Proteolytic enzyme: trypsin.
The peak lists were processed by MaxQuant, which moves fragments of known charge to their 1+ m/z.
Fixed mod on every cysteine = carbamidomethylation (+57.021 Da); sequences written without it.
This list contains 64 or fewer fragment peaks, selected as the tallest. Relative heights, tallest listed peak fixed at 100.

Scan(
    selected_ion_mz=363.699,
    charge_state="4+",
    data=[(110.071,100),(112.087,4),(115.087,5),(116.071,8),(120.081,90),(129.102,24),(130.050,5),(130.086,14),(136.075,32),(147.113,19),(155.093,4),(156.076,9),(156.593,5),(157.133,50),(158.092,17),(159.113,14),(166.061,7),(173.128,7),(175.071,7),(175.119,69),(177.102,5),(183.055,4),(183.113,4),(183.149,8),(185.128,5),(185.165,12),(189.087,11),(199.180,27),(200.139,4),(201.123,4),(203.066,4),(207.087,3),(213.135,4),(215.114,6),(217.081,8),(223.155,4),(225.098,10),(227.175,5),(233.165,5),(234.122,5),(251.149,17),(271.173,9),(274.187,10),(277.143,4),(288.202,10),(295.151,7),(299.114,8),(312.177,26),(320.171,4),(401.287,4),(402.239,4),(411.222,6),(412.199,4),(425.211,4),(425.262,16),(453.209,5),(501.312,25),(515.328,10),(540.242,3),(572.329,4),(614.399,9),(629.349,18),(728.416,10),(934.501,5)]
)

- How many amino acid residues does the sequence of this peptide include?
  13 residues in total.

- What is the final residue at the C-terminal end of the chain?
  Arginine, symbol R.

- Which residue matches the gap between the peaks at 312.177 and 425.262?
  Peak-to-peak difference 113.085; matches leucine or isoleucine (L/I), residue mass 113.084.

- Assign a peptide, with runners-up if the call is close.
  AIDSIHSVGFLHR [high, 99%]

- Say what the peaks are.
    110.071 imm H
  112.087 imm R-NH3
  120.081 imm F
  156.593 y2^2+
  157.133 a2
  158.092 y1-NH3
  173.128 internal-SI-CO
  175.071 internal-DS-CO
  175.119 y1
  183.113 internal-SI-H2O
  185.128 b2
  201.123 internal-SI
  203.066 internal-DS
  207.087 internal-HS-H2O
  213.135 y3^2+
  223.155 internal-IH-CO
  225.098 internal-HS
  251.149 internal-IH
  295.151 y2-NH3
  312.177 y2
  425.211 internal-SIHS
  425.262 y3
  453.209 internal-DSIH
  572.329 y4
  629.349 y5
  728.416 y6
  934.501 y8-H2O

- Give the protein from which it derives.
  LOW QUALITY PROTEIN: tau-tubulin kinase homolog Asator (LOC118280228, A0A9R0E369, Spodoptera frugiperda), residues 245 to 257; number of other genes with the same peptide: 1.

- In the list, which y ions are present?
  y1, y2, y3, y4, y5 and y6.